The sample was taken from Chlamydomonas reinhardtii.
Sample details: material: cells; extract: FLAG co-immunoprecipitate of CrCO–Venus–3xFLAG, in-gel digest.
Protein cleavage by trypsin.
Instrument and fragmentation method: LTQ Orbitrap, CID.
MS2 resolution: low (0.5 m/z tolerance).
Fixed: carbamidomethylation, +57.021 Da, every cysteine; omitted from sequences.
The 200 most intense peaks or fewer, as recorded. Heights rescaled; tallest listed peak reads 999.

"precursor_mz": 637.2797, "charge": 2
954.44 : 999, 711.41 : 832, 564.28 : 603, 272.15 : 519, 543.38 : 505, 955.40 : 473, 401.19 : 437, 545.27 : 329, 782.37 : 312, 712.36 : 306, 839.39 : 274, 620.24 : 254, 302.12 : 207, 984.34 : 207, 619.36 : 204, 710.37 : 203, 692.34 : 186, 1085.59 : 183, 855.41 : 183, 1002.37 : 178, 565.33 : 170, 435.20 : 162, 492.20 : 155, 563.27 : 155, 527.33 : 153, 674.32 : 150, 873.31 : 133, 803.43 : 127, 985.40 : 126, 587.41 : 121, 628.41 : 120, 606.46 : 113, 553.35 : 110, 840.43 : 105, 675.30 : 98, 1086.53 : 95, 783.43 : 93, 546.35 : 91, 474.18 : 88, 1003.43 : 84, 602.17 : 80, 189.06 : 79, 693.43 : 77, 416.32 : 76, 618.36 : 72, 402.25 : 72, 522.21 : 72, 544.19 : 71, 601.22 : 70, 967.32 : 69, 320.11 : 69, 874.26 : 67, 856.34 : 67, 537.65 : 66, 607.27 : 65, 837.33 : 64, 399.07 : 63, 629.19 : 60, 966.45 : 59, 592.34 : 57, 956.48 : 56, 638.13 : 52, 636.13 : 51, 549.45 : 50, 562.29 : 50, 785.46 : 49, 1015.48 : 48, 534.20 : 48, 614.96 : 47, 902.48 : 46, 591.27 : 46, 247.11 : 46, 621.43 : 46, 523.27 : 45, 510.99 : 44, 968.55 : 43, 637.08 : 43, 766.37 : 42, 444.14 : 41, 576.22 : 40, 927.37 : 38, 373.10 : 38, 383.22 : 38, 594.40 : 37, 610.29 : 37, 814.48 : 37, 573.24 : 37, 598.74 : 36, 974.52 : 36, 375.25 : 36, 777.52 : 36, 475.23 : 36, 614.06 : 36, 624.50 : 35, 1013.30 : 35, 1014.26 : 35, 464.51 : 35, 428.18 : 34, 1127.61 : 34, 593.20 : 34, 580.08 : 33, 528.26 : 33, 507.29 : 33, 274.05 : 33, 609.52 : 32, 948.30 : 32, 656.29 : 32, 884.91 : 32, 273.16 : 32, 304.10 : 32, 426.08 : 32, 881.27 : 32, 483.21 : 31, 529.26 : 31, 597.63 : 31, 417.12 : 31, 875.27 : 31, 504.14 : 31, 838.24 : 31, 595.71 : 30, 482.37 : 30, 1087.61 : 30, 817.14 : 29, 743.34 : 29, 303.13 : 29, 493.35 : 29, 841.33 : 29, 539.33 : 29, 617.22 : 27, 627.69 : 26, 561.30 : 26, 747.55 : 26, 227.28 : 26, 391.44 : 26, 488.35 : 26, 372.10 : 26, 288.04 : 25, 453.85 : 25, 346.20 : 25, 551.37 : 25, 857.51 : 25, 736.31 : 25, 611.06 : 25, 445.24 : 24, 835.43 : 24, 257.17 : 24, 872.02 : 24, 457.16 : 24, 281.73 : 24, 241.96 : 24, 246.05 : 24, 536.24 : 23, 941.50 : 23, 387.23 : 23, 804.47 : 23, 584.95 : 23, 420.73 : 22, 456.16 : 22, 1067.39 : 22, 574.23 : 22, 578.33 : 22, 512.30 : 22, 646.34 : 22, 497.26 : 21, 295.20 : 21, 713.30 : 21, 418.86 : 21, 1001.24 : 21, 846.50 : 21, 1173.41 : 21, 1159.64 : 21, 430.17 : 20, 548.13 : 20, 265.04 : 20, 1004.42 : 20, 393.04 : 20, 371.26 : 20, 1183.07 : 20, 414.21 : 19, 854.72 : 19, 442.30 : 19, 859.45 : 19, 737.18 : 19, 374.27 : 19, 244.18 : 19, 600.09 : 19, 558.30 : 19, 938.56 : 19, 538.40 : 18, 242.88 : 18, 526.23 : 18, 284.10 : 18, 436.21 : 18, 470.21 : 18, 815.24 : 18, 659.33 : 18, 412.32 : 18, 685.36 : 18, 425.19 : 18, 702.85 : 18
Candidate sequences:
1) TSMN(+0.98)GAFYEPR (99%)
Modifications: deamidation on N4
Formula: C55H80N14O19S
Precursor mass error: +0.3 ppm
Intensity explained: 57%
Bond coverage: 8 of 10
Protein match: Sfi1 spindle body domain-containing protein (CHLRE_04g215800v5, A0A2K3DTQ9)
Protein positions: 187-197
Protein's organism: Chlamydomonas reinhardtii
Measured neutral mass: 1272.545 Da
Peak labels: y8 954.44, y5 711.41, y4 564.28, y2 272.15, y9++ 543.38, y8 isotope 955.40, y3 401.19, b6-H2O 545.27, y6 782.37, y5 isotope 712.36, y7 839.39, b3-H2O 302.12, b9-H2O 984.34, b7 710.37, b7-H2O 692.34, y9 1085.59, b8-H2O 855.41, b9 1002.37, y4 isotope 565.33, b4 435.20, b5 492.20, b6 563.27, b8 873.31, precursor-H2O++ 628.41, y7 isotope 840.43, y9 isotope 1086.53, y6 isotope 783.43, b6-H2O isotope 546.35, b5-H2O 474.18, b9 isotope 1003.43, b2 189.06, y3 isotope 402.25, b3 320.11, b8 isotope 874.26, b5 isotope 493.35, b4 isotope 436.21